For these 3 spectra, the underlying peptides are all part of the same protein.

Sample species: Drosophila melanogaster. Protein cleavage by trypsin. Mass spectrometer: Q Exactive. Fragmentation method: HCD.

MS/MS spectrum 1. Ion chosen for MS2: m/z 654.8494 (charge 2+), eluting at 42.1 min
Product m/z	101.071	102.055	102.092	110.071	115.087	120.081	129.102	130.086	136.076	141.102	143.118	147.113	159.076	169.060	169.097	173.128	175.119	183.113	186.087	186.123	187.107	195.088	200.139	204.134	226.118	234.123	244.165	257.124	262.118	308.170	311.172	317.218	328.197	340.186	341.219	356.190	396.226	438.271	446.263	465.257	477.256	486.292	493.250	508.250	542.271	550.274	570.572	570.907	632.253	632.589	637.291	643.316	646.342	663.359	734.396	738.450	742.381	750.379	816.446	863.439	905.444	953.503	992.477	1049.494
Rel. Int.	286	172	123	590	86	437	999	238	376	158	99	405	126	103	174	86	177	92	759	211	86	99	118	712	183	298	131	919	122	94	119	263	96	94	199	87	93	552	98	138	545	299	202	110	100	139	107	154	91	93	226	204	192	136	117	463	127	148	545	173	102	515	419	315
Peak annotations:
147.11 y1 +K
204.13 y2 +G
317.22 y3 +I
446.26 y4 +E
646.34 y6 +AE
816.45 y8 +GL
953.50 y9 +H
477.26 y9++
186.09 b2 +AN
257.12 b3 +A
356.19 b4 +V
493.25 b5 +H
550.27 b6 +G
663.36 b7 +L
734.40 b8 +A
863.44 b9 +E
992.48 b10 +E
129.10 y1-H2O
130.09 y1-NH3
186.12 y2-H2O
187.11 y2-NH3
169.06 b2-NH3
328.20 a4
465.26 a5
195.09 internal HG
308.17 internal AVH
102.06 immonium E
110.07 immonium H
Possible peptides:
  ANAVHGLAEEIGK (prob. 99%)

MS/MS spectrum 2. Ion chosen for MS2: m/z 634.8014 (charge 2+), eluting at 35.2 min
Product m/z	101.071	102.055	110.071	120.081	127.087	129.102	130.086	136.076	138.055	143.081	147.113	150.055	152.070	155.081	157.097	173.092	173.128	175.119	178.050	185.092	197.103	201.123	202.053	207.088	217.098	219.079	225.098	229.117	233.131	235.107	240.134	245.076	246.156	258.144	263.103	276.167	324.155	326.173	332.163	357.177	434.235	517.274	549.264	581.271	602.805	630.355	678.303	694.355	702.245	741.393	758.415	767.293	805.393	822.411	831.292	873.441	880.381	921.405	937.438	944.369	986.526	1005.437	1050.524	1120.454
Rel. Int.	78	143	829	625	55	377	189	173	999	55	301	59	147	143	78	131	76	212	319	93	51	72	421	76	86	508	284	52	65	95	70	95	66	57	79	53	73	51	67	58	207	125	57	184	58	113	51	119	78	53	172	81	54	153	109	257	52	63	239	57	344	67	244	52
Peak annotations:
175.12 y1 +R
276.17 y2 +T
434.24 y4 +GT
581.27 y5 +M(ox)
694.36 y6 +L
822.41 y7 +Q
937.44 y8 +D
1050.52 y9 +L
219.08 b2 +AM(ox)
332.16 b3 +L
517.27 y5-CH4SO
630.36 y6-CH4SO
758.42 y7-CH4SO
805.39 y7-NH3
873.44 y8-CH4SO
986.53 y9-CH4SO
155.08 b2-CH4SO
602.81 precursor-CH4SO++
101.07 immonium Q
Possible peptides:
  AM(ox)LDQLM(ox)GTTR (prob. 99%)

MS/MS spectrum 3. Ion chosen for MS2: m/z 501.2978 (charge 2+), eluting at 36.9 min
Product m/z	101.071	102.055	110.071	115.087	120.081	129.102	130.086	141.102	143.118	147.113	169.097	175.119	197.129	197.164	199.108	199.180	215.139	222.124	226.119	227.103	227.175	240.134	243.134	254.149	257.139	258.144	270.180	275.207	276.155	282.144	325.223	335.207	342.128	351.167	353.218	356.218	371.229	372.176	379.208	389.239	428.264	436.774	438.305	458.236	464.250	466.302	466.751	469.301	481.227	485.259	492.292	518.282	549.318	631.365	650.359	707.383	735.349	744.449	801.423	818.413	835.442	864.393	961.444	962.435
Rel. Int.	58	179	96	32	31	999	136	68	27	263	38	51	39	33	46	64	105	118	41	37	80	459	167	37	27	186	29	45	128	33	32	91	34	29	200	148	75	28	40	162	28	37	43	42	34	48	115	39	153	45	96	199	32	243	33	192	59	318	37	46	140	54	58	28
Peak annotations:
147.11 y1 +K
276.16 y2 +E
389.24 y3 +L
518.28 y4 +E
631.37 y5 +I
744.45 y6 +L
436.77 y7++ +K
258.14 b2 +EK
371.23 b3 +L
129.10 y1-H2O
130.09 y1-NH3
428.26 y7-NH3++
240.13 b2-H2O
353.22 b3-H2O
466.30 b4-H2O
102.06 a1
492.29 precursor-H2O++
199.18 internal LI-CO
215.14 internal IE-CO
227.18 internal LI
243.13 internal IE
356.22 internal LIE
372.18 internal ELE
469.30 internal LIEL
485.26 internal IELE
Possible peptides:
  EKLIELEK (prob. 99%)

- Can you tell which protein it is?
  Putative RNA-binding protein Alsin2 (Alsin2, Q9VVI1).

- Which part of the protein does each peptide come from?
  AMLDQLMGTTR (16-26), ANAVHGLAEEIGK (128-140), EKLIELEK (228-235).

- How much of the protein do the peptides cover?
  8% of the sequence (32 out of 420 residues).